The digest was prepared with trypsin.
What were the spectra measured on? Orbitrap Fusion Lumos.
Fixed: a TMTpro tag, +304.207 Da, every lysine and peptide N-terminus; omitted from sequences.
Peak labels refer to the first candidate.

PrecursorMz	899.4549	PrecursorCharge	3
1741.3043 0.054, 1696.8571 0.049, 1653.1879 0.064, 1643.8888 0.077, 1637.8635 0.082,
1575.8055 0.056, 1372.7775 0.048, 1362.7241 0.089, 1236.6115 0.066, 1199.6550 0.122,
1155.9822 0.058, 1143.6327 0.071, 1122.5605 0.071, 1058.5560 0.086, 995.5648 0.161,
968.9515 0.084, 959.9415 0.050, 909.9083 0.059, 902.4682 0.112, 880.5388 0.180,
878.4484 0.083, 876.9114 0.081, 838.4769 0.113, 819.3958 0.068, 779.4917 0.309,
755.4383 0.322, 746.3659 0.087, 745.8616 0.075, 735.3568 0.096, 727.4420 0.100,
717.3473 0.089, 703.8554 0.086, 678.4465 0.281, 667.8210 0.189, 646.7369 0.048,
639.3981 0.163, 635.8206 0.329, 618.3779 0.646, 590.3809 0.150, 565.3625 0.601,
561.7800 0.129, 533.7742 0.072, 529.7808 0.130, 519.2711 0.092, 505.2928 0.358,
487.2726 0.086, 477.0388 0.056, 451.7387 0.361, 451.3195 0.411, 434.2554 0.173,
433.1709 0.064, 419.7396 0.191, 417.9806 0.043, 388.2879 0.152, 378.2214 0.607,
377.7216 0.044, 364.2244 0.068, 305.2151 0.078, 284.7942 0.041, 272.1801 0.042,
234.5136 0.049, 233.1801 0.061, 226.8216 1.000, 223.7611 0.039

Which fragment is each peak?
305.22 (tag ion) | 378.22 (b4²⁺) | 433.17 (internal YGPD) | 434.26 (b1) | 451.32 (y1) | 451.74 (b5²⁺) | 505.29 (b2) | 561.78 (b7²⁺) | 565.36 (y2) | 590.38 (a3) | 618.38 (b3) | 667.82 (b9²⁺) | 678.45 (y3) | 727.44 (a4) | 755.44 (b4) | 779.49 (y4) | 838.48 (b5-CH4SO) | 880.54 (y5) | 902.47 (b5) | 995.56 (y6) | 1058.56 (b7-CH4SO) | 1122.56 (b7) | 1199.66 (y8) | 1362.72 (y9)

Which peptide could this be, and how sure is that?
EAIHM[+15.9949]YGPDYGFDTTINK (very high)

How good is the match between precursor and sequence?
Calc. m/z 899.4556, error -0.8 ppm.

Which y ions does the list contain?
y1, y2, y3, y4, y5, y6, y8 and y9.

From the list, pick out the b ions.
b1, b2, b3, b4, b5, b7 and b9.

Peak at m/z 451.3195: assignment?
The ion y1 accounts for m/z 451.3195: the last residue (K), charge 1+.